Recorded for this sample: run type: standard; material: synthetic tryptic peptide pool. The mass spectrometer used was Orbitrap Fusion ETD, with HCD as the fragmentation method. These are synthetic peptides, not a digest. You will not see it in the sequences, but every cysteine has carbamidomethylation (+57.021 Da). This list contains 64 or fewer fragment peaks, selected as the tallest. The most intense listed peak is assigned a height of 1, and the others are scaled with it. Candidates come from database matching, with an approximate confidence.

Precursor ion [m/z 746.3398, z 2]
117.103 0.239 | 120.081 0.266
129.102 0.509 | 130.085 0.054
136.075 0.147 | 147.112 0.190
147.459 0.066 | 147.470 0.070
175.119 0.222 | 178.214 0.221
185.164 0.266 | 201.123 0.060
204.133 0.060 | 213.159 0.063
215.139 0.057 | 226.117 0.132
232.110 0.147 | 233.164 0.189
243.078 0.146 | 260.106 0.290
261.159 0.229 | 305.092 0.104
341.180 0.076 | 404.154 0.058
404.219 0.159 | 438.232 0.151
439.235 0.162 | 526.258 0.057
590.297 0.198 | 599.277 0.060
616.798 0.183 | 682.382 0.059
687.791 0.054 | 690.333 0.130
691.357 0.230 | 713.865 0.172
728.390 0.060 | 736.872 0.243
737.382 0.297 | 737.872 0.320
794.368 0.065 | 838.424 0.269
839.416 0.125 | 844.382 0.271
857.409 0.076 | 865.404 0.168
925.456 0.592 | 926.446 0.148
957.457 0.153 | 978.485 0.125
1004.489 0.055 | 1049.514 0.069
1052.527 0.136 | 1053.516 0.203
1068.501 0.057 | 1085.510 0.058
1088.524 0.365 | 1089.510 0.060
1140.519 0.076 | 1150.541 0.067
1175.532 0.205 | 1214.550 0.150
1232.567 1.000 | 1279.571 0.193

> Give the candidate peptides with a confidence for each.
VCGSYSFTWSAAR
Posterior probability: 99%

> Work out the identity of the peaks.
1232.57 (y11), 925.46 (y8), 1088.52 (y9), 260.11 (b2), 838.42 (y7), 120.08 (immonium F), 691.36 (y6), 175.12 (y1), 1175.53 (y10), 590.30 (y5), 616.80 (y11 2+), 404.22 (y4), 1214.55 (y11-H2O), 926.45 (y8 isotope), 136.08 (immonium Y), 232.11 (a2), 839.42 (y7 isotope), 305.09 (int(CGS)), 1089.51 (y9 isotope), 404.15 (b4), 687.79 (y12-H2O 2+)